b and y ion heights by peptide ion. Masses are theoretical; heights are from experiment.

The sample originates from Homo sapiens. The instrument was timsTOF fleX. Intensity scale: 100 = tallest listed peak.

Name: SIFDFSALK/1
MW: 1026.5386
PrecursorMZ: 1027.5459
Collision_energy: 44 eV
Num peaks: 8
418.266 100 y4
463.219 79 b4
565.334 65 y5
680.361 67 y6
697.319 9 b6
768.356 23 b7
827.430 78 y7
881.440 9 b8

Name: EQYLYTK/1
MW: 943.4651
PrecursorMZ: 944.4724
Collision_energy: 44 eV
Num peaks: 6
411.224 66 y3
421.172 89 b3
524.308 96 y4
534.256 52 b4
687.371 100 y5
697.319 60 b5

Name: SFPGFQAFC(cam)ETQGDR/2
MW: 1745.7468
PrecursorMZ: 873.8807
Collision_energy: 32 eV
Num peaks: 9
332.160 100 b3
664.309 54 b6
705.316 39 y6
865.347 83 y7
882.414 79 b8
1012.415 44 y8
1083.452 25 y9
1211.511 34 y10
1512.654 10 y13

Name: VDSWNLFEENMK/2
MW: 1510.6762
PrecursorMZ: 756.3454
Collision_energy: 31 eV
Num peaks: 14
302.135 28 b3
392.196 38 y3
488.214 19 b4
521.239 33 y4
602.257 75 b5
650.281 71 y5
715.341 40 b6
797.350 100 y6
862.409 27 b7
910.434 48 y7
1024.477 76 y8
1120.495 25 b9
1210.556 40 y9
1297.588 35 y10